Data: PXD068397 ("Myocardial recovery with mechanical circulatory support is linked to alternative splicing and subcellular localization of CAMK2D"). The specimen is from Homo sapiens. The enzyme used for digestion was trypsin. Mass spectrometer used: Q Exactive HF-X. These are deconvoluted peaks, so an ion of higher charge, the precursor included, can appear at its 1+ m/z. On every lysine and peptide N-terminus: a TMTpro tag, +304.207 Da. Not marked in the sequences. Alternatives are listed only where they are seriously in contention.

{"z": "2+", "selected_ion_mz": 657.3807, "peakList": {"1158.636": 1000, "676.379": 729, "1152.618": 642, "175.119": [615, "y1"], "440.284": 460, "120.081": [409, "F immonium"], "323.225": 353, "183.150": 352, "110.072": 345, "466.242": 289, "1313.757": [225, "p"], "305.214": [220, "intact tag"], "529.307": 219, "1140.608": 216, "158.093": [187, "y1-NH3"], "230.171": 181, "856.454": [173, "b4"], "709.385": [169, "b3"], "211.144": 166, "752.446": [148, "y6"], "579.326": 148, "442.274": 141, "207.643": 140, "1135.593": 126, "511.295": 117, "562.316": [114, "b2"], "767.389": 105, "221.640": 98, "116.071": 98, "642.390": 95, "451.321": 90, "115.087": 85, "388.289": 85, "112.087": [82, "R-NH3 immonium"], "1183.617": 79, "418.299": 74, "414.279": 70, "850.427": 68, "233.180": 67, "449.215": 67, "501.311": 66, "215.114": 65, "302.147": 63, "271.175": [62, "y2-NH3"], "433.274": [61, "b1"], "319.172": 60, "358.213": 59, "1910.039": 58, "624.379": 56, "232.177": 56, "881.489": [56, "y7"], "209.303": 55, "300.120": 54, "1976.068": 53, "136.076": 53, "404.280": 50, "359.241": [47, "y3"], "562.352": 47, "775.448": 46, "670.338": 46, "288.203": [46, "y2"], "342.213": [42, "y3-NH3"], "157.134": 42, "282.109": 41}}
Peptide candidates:
1) QEFFVALR: 0.99
Mods: only the fixed ones
Formula: C56[13C]7H97N13[15N]2O15
Precursor error: +0.3 ppm
Bonds covered: 7 of 7
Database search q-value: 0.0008
Protein: Epidermal growth factor receptor substrate 15 (EPS15, P42566)
Position in protein: 71-78
Taxon: Homo sapiens
Observed mass: 1312.747 Da